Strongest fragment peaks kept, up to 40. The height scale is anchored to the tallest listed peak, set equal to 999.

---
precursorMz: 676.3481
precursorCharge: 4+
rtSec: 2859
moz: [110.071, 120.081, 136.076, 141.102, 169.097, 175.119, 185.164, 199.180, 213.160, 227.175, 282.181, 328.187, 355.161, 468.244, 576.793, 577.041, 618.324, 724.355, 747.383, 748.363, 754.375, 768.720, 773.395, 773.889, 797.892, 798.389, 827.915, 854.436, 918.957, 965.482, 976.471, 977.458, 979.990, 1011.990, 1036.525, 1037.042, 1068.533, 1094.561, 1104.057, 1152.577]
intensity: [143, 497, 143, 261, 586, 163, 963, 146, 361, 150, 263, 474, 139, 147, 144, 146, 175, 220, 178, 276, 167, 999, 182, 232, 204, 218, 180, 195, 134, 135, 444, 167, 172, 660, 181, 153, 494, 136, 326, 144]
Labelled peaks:
ion	m/z
y1	175.119
y10(2+)	618.324
y12(2+)	748.363
y13(2+)	797.892
y14(2+)	854.436
y15(2+)	918.957
y16(2+)	976.471
y17(2+)	1011.990
y18(2+)	1068.533
y19(2+)	1104.057
y20(2+)	1152.577
y20(3+)	768.720
y17-CH4SO(2+)	979.990
y18-CH4SO(2+)	1036.525
internal PA-CO	141.102
internal PA	169.097
internal LV-CO	185.164
internal LL-CO	199.180
internal LV	213.160
internal LL	227.175
internal AIP	282.181
internal PALAD	468.244
imm H	110.071
y13(2+) isotope	798.389
y18-CH4SO(2+) isotope	1037.042
Sequence: VDAIPALADELVMEHGNLM[+15.9949]EHLLR - 0.85
Calculated mass: 2701.3568 Da | Precursor mass error: +2.4 ppm | Intensity explained: 72% | Bond coverage: 11 of 23 | Neutral mass: 2701.363 Da | Residues the ladder does not order: V1-I4, M13-E14, H15-L23

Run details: Sample conditions: run type: standard; material: synthetic tryptic peptide pool. Fragmentation: HCD; instrument: Orbitrap Fusion ETD. Origin: chemical peptide synthesis.